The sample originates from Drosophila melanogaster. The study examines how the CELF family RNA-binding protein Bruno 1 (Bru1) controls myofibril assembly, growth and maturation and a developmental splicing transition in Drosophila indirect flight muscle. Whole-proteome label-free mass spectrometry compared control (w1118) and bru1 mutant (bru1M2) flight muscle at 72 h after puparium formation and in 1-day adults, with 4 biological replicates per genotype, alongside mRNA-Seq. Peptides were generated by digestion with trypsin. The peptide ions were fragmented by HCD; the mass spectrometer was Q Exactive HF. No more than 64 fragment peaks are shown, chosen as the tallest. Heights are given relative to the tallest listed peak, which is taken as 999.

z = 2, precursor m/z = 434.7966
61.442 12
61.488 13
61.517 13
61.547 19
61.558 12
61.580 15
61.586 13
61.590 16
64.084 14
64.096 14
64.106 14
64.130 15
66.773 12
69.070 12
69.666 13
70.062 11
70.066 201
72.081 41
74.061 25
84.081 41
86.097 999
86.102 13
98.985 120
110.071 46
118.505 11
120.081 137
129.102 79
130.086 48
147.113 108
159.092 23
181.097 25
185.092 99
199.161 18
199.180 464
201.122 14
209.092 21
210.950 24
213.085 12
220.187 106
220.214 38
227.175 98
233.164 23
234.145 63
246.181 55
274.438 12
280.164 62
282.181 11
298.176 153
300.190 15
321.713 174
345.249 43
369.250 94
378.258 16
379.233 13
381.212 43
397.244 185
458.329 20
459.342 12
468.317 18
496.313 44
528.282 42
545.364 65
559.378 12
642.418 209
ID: ILPSLVVK - 0.99
Precursor error: -0.8 ppm
Bonds covered: 7 of 7
Identified fragments: y1+ 147.113, y2+ 246.181, y3+ 345.249, y4+ 458.329, y5+ 545.364, y6+ 642.418, y6++ 321.713, y7++ 378.258, b2+ 227.175, y1-H2O+ 129.102, y1-NH3+ 130.086, y7-H2O++ 369.250, a2+ 199.180, int. PS 185.092, int. SL 201.122, int. LPS-H2O 280.164, int. SLV-H2O 282.181, int. LPS 298.176, int. SLV 300.190, int. PSLV 397.244, int. PSLVV 496.313, immonium P 70.066, immonium V 72.081, immonium K-NH3 84.081, immonium L/I 86.097